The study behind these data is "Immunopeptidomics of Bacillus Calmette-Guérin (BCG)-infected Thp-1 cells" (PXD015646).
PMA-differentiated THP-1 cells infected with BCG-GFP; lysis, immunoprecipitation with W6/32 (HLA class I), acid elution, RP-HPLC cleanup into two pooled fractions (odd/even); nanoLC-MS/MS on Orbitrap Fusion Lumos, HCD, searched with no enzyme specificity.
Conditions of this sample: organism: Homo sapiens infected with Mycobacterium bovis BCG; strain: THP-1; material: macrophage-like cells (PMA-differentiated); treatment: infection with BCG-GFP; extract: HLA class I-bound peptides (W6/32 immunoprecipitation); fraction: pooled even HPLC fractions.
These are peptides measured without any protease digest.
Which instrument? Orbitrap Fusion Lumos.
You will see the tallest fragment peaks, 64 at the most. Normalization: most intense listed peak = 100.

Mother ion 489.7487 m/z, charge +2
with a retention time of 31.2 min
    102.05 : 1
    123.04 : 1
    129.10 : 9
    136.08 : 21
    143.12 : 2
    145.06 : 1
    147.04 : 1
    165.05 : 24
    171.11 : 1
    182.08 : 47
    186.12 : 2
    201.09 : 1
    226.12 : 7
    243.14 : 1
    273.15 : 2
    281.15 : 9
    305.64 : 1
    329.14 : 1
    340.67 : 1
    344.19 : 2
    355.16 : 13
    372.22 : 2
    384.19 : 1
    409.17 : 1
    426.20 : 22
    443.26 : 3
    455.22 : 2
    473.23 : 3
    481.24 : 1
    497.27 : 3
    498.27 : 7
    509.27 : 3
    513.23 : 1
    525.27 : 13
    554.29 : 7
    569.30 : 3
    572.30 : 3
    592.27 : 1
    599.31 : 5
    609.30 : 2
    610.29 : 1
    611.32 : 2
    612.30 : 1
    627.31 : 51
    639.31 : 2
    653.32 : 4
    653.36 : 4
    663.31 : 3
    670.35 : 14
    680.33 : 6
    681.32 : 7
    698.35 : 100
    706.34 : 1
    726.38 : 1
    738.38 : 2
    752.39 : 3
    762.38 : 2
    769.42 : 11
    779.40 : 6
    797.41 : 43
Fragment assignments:
* 182.08 = y1+
* 281.15 = y2+
* 706.34 = y6+
* 145.06 = b2+
* 273.15 = b3+
* 498.27 = b5+
* 627.31 = b6+
* 698.35 = b7+
* 797.41 = b8+
* 610.29 = b6-NH3+
* 305.64 = b6-NH3++
* 680.33 = b7-H2O+
* 681.32 = b7-NH3+
* 340.67 = b7-H2O++
* 779.40 = b8-H2O+
* 599.31 = a6+
* 670.35 = a7+
* 769.42 = a8+
* 143.12 = internal AV-CO
* 171.11 = internal AV
* 186.12 = internal GK
* 201.09 = internal EA
* 226.12 = internal PQ
* 329.14 = internal QEA
* 355.16 = internal PQE
* 426.20 = internal PQEA
* 525.27 = internal PQEAV
* 102.05 = imm E
* 136.08 = imm Y
Assignment: SGKPQEAVY
How sure: 0.99
Runners-up: none
Modified residues: none
Precursor error: +1.1 ppm
Share of listed intensity explained: 80%
Backbone bonds with an ion: 6 of 8
Neutral mass: 977.483 Da
Order taken from the database: S1-G2, P4-Q5